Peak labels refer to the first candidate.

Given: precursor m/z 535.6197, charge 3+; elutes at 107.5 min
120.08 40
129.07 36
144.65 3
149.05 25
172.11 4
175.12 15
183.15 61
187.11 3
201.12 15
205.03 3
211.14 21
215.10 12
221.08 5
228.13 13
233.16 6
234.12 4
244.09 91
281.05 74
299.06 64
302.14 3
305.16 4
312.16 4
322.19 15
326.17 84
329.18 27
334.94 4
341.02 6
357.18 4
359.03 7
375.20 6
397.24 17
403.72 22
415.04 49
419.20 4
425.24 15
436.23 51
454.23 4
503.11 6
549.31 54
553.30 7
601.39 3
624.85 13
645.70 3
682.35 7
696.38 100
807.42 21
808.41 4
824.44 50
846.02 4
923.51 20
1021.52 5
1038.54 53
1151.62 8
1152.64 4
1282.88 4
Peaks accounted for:
- 175.12: y1
- 322.19: y2
- 436.23: y3
- 549.31: y4
- 696.38: y5
- 824.44: y6
- 923.51: y7
- 1038.54: y8
- 1151.62: y9
- 624.85: y10++
- 129.07: b2
- 244.09: b3
- 357.18: b4
- 454.23: b5
- 682.35: b7
- 305.16: y2-NH3
- 419.20: y3-NH3
- 807.42: y6-NH3
- 1021.52: y8-NH3
- 329.18: a4
- 183.15: internal-LP-CO
- 187.11: internal-DV-CO
- 211.14: internal-LP
- 215.10: internal-DV
- 228.13: internal-VQ
- 326.17: internal-DLP
- 375.20: internal-VQF
- 425.24: internal-PIDV
- 553.30: internal-PIDVQ
- 120.08: imm(F)
Peptide candidates:
  GADLPIDVQFINFR, 99%
Mods: none | Precursor mass error: +0.9 ppm | Intensity explained: 71% | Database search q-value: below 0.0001 | Order taken from the database: G1-A2

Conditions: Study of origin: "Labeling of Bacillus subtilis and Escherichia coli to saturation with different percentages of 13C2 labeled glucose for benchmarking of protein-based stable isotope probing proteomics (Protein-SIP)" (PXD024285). The study covers Escherichia coli and Bacillus subtilis subsp. subtilis 6051-HGW. Experimental condition: strain: ATCC 6051; material: cells; medium: Bacillus minimal medium with glucose; treatment: glucose-2-13C labeling; dose: 0% 13C2 glucose (natural abundance). Digest: trypsin. Instrument and fragmentation method: Q Exactive Plus, HCD.